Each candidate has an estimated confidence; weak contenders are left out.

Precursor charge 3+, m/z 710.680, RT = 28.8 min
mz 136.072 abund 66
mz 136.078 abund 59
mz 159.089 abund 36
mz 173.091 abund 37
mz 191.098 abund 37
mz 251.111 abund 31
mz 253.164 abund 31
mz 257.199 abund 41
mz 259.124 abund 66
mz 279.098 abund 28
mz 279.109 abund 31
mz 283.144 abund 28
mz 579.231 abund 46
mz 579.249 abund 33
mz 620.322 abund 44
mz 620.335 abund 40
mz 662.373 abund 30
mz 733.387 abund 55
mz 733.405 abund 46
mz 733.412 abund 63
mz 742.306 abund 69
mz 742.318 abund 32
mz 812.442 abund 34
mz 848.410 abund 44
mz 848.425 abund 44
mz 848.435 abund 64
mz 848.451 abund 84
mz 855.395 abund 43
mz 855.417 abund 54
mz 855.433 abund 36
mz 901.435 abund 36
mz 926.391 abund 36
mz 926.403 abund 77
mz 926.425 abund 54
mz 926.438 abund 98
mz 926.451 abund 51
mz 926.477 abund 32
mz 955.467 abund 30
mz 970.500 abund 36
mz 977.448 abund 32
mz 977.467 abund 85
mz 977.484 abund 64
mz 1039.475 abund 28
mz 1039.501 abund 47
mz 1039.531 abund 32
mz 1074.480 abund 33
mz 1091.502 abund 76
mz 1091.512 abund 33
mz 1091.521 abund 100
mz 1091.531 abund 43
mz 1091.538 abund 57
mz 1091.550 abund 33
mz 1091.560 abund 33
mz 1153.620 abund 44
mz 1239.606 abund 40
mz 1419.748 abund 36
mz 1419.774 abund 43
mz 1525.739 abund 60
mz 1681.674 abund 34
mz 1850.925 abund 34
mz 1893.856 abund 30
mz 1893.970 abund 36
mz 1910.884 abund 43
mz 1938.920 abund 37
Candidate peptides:
#1 YDGKDYIALNEDLRSWTA	80%
#2 YDGKDYLALNEDLRSWTA	20%
Peak identities, taking the likeliest candidate: 191.098: y2; 620.322: y5; 733.405: y6; 848.425: y7; 977.467: y8; 1091.512: y9; 926.477: y16^2; 279.098: b2; 579.249: b5; 742.306: b6; 855.395: b7; 926.425: b8; 1039.501: b9; 970.500: b16^2; 173.091: y2-H2O; 1074.480: y9-NH3; 251.111: a2; 136.078: imm Y; 159.089: imm W

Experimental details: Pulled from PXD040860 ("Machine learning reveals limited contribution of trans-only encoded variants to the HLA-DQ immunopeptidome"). Species sampled: Homo sapiens. Which protease was used? None; the peptides were measured undigested. Mass spectrometer: TripleTOF 5600.